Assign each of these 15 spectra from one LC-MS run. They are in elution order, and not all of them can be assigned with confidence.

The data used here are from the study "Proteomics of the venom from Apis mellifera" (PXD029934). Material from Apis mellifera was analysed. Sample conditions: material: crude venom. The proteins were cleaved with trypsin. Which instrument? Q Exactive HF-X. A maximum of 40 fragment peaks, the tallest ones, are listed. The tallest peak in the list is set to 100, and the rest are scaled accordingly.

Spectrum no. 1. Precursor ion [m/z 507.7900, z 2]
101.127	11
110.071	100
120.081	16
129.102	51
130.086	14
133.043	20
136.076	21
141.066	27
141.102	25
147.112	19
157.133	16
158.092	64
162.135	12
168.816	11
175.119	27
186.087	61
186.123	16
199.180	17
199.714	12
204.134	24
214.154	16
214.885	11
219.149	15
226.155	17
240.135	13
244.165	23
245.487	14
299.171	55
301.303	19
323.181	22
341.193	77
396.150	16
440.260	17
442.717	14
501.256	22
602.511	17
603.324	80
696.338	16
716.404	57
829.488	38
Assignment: NALIYVH(+57.02)K
Certainty: 0.75
Also possible: n/a
Assigned peaks:
110.071 → H immonium
129.102 → y1-H2O
130.086 → y1-NH3
136.076 → Y immonium
147.112 → y1
158.092 → a2
186.087 → b2
299.171 → b3
323.181 → y2-H2O
341.193 → y2
440.260 → y3
603.324 → y4
716.404 → y5
829.488 → y6

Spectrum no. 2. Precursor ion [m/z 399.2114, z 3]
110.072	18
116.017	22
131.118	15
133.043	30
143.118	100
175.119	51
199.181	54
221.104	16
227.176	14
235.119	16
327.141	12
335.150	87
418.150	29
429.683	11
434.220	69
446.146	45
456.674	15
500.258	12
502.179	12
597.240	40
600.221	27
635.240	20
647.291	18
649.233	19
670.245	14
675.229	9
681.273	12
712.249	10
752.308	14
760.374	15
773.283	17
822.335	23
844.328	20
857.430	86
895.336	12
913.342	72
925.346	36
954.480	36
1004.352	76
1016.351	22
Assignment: IQPPLYH(+57.02)DR
Certainty: 0.50
Also possible: IQPPLYHD(+57.02)R, 0.20
Assigned peaks for the first candidate:
110.072 → H immonium
175.119 → y1
647.291 → y4
760.374 → y5
857.430 → y6
954.480 → y7

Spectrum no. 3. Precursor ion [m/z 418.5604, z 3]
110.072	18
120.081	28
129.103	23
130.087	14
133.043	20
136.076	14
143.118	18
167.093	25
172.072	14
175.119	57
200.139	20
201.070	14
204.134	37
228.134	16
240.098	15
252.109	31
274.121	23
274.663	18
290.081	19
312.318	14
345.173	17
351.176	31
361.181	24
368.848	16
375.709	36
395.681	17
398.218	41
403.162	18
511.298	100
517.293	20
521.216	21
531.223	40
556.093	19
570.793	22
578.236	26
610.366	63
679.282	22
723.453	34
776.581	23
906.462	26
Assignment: LC(+57.02)EQLVGH(+57.02)LK
Certainty: 0.65
Also possible: LC(+57.02)EQLVGHLK(+57.02), 0.10
Assigned peaks for the first candidate:
110.072 → H immonium
129.103 → y1-H2O
130.087 → y1-NH3
133.043 → C(cam) immonium
274.121 → b2
351.176 → int. VGH(+57.02)
403.162 → b3
511.298 → y4
531.223 → b4
570.793 → y9++
610.366 → y5
723.453 → y6

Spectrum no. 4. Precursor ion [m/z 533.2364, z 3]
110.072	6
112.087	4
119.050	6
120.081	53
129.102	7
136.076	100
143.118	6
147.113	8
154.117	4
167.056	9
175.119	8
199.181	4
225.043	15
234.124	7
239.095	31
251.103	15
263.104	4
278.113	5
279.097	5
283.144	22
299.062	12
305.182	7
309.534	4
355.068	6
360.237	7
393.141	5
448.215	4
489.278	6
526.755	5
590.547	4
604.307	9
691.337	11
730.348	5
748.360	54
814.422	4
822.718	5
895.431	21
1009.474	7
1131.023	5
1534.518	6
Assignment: YFDYNFGSDEK(+57.02)R
Certainty: 0.70
Also possible: n/a
Assigned peaks:
112.087 → R-NH3 immonium
120.081 → F immonium
136.076 → Y immonium
175.119 → y1
251.103 → int. DY-CO
263.104 → int. FD
278.113 → int. YN
279.097 → int. DY
283.144 → a2
360.237 → y2
393.141 → int. DYN
448.215 → y7++
489.278 → y3
604.307 → y4
691.337 → y5
730.348 → y6-H2O
748.360 → y6
895.431 → y7
1009.474 → y8

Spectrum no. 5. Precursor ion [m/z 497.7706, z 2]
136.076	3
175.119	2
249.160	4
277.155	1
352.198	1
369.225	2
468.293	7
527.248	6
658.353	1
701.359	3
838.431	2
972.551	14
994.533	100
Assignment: YIIDVPPR, carrying a sodium ion in place of a proton (+21.982 Da) at an undetermined site
Certainty: 0.90
Also possible: n/a
Assigned peaks:
136.076 → Y immonium
175.119 → y1
249.160 → a2
277.155 → b2
352.198 → y3-NH3
369.225 → y3
468.293 → y4
527.248 → b4
701.359 → y6-NH3
994.533 → p

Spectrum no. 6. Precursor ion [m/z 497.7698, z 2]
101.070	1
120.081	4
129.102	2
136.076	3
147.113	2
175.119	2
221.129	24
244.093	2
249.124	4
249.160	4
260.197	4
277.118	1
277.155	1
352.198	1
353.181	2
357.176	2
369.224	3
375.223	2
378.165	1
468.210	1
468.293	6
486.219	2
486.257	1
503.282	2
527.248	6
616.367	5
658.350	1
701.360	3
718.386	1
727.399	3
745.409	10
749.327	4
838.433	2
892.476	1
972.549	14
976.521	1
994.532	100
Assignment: TFEIQDLK isolated at M+1
Certainty: 0.99
Also possible: n/a
Matched intensity: 31%
Assigned peaks:
101.070 → Q immonium
120.081 → F immonium
129.102 → y1-H2O
147.113 → y1
221.129 → a2
249.124 → b2
260.197 → y2
357.176 → int. IQD
375.223 → y3
378.165 → b3
486.219 → int. EIQD
486.257 → y4-NH3
503.282 → y4
616.367 → y5
727.399 → y6-H2O
745.409 → y6
892.476 → y7

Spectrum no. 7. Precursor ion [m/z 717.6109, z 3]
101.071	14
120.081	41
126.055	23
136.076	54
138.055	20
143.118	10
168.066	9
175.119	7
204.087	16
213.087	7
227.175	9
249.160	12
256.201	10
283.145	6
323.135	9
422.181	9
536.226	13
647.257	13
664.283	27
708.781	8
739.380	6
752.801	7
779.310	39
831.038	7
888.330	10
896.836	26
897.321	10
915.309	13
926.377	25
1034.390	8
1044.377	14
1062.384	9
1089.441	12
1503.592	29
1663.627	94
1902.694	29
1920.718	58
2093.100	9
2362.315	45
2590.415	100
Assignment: no peptide assigned

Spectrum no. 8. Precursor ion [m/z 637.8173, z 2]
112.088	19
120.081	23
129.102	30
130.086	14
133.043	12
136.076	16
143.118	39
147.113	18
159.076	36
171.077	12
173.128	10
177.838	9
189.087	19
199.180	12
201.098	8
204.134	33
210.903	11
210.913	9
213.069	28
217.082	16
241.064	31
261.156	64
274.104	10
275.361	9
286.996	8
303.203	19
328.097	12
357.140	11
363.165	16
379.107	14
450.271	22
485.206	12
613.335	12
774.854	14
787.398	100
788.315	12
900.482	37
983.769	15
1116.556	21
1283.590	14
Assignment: SADTISSYFVGK
Certainty: 0.99
Also possible: n/a
Matched intensity: 54%; Termini: one end was not made by the enzyme
Assigned peaks:
120.081 → F immonium
129.102 → y1-H2O
130.086 → y1-NH3
136.076 → Y immonium
147.113 → y1
159.076 → b2
189.087 → int. DT-CO
204.134 → y2
217.082 → int. DT
274.104 → b3
303.203 → y3
357.140 → b4-H2O
450.271 → y4
485.206 → int. SSYF
613.335 → y5
787.398 → y7
900.482 → y8
1116.556 → y10

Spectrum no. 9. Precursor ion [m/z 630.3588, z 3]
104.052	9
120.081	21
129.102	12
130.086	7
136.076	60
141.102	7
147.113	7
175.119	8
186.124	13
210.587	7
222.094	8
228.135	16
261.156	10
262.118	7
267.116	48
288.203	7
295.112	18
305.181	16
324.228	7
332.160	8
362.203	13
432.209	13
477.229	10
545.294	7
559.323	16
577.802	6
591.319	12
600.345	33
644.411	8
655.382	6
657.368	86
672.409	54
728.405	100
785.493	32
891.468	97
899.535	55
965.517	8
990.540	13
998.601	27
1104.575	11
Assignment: K(+57.02)YPLLINVYAGPNTIR
Certainty: 0.45
Also possible: (+57.02)-KYPLLINVYAGPNTIR, 0.30
Assigned peaks for the first candidate:
136.076 → Y immonium
175.119 → y1
186.124 → y3-H2O++
228.135 → int. IN
288.203 → y2
324.228 → int. PLL
332.160 → b2-NH3
559.323 → b4
600.345 → y5
644.411 → a5
655.382 → b5-NH3
657.368 → y6
672.409 → b5
728.405 → y7
785.493 → b6
891.468 → y8
899.535 → b7
990.540 → y9
998.601 → b8
1104.575 → y10

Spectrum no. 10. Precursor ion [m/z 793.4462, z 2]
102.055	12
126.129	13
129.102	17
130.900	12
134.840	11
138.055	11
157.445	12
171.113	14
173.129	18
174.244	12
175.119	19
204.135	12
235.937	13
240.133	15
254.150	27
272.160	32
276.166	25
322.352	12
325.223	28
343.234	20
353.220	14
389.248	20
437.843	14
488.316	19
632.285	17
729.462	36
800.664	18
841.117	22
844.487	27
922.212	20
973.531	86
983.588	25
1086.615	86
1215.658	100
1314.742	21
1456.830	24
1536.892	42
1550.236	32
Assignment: LGTVEIEDQIVITR
Certainty: 0.75
Also possible: n/a
Assigned peaks:
102.055 → E immonium
171.113 → b2
175.119 → y1
254.150 → b3-H2O
272.160 → b3
276.166 → y2
353.220 → b4-H2O
389.248 → y3
488.316 → y4
729.462 → y6
844.487 → y7
973.531 → y8
1086.615 → y9
1215.658 → y10

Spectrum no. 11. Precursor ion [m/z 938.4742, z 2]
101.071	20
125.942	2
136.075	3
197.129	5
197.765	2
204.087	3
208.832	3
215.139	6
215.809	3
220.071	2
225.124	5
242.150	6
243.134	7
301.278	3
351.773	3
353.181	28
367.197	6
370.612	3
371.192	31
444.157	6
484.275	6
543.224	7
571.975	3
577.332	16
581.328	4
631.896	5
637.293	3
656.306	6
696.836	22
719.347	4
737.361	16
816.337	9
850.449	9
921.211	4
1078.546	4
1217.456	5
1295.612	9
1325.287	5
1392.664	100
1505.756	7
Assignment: no peptide assigned

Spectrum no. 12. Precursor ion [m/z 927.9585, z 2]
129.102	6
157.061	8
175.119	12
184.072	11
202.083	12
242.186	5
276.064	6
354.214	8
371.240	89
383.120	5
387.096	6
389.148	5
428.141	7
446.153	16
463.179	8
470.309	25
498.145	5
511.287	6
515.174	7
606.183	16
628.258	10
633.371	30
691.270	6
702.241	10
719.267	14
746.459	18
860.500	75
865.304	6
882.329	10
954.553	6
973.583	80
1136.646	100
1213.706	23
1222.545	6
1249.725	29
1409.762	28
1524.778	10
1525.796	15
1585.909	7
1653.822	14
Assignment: (+57.02)-GSEDC(+57.02)LYINIYVPVR
Certainty: 0.60
Also possible: n/a
Assigned peaks:
175.119 → y1
184.072 → b2-H2O
202.083 → b2
276.064 → int. DC(+57.02)
354.214 → y3-NH3
371.240 → y3
389.148 → int. DC(+57.02)L
428.141 → b4-H2O
446.153 → b4
470.309 → y4
606.183 → b5
633.371 → y5
691.270 → a6
719.267 → b6
746.459 → y6
860.500 → y7
882.329 → b7
973.583 → y8
1136.646 → y9
1222.545 → b10
1249.725 → y10
1409.762 → y11
1524.778 → y12
1653.822 → y13

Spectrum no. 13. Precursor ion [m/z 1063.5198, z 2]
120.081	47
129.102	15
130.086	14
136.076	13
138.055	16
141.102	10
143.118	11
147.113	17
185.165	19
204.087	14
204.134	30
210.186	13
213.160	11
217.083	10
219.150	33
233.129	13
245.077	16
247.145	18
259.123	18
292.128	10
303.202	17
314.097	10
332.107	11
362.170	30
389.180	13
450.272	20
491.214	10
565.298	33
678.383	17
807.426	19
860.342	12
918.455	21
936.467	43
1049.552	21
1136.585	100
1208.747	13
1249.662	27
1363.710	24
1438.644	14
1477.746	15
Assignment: no peptide assigned

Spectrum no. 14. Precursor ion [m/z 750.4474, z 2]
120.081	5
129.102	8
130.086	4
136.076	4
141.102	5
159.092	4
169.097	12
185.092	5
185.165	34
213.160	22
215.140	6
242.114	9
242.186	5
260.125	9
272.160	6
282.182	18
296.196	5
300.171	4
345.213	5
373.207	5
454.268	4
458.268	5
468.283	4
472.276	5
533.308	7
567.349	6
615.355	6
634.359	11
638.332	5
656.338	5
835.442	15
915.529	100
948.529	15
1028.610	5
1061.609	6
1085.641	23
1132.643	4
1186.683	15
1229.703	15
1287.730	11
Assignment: VLTTGLPALTSWIK
Certainty: 0.75
Also possible: n/a
Assigned peaks:
129.102 → y1-H2O
130.086 → y1-NH3
141.102 → int. PA-CO
159.092 → W immonium
169.097 → int. PA
185.165 → a2
213.160 → b2
215.140 → int. LT
242.114 → int. TTG-H2O
242.186 → y2-H2O
260.125 → int. TTG
272.160 → int. TGL
282.182 → int. LPA
296.196 → b3-H2O
300.171 → int. WI
373.207 → int. LTTG
454.268 → b5-H2O
458.268 → y8++
472.276 → b5
533.308 → y4
567.349 → b6-H2O
634.359 → y5
656.338 → int. PALTSW
915.529 → y8
1028.610 → y9
1085.641 → y10
1186.683 → y11
1287.730 → y12

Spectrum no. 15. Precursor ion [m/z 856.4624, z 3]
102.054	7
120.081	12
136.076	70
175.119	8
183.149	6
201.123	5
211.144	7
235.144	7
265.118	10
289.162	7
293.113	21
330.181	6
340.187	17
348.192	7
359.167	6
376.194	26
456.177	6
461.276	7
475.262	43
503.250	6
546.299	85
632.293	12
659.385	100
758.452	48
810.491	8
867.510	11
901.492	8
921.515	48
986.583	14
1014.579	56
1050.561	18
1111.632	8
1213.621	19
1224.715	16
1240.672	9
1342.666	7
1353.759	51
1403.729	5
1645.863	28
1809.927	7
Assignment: ISFILVHGFPLEYEYVLAVSNR isolated at M+1
Certainty: 0.99
Also possible: n/a
Matched intensity: 96%
Assigned peaks:
102.054 → E immonium
120.081 → F immonium
136.076 → Y immonium
175.119 → y1
183.149 → int. PL-CO
201.123 → b2
211.144 → int. PL
265.118 → int. EY-CO
289.162 → y2
293.113 → int. EY
330.181 → b3-H2O
340.187 → int. PLE
348.192 → b3
359.167 → y3-NH3
376.194 → y3
456.177 → int. YEY
461.276 → b4
475.262 → y4
503.250 → int. PLEY
546.299 → y5
632.293 → int. PLEYE
659.385 → y6
758.452 → y7
810.491 → b7
867.510 → b8
921.515 → y8
986.583 → a9
1014.579 → b9
1050.561 → y9
1111.632 → b10
1213.621 → y10
1224.715 → b11
1342.666 → y11
1353.759 → b12
1645.863 → b14